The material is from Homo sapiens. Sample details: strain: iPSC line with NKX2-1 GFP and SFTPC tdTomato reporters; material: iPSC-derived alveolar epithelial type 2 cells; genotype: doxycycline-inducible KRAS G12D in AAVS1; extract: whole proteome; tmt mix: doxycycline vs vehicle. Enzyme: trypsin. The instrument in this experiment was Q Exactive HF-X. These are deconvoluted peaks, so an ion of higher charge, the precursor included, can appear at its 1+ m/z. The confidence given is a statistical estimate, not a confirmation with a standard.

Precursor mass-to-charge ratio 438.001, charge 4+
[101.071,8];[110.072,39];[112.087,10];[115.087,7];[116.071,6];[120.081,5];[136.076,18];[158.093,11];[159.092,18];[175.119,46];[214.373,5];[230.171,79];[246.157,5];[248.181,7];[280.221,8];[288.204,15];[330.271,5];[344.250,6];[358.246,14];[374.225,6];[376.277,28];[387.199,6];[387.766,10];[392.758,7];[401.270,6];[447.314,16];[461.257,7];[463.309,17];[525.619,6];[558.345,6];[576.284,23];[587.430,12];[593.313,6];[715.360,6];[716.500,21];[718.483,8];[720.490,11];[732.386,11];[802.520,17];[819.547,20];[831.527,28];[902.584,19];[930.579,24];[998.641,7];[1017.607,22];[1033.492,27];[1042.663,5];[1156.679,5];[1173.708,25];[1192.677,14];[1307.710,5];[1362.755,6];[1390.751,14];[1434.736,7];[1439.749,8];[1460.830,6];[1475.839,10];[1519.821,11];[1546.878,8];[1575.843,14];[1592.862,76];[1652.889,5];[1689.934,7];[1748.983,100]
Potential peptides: {"(tmt)-GSSDRWDK(tmt)IAR": "confident"}
Modified residues: a TMT 6/10/11-plex tag on the N-terminus and a TMT 6/10/11-plex tag on K8
Chemical formula: C70[13C]8H127N21[15N]2O22
Bonds covered: 9 of 10
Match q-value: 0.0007
Protein: DnaJ homolog subfamily C member 1 (DNAJC1, Q96KC8)
Position in protein: 515-525
Precursor neutral mass: 1747.975 Da
Fragment matches: 112.087 = immonium R-NH3, 158.093 = y1-NH3, 159.092 = immonium W, 175.119 = y1, 230.171 = intact tag, 246.157 = y2, 374.225 = b2, 461.257 = b3, 576.284 = b4, 715.360 = b5-NH3, 716.500 = y4, 732.386 = b5, 831.527 = y5, 1017.607 = y6, 1033.492 = b7, 1156.679 = y7-NH3, 1173.708 = y7, 1362.755 = a8, 1390.751 = b8, 1748.983 = precursor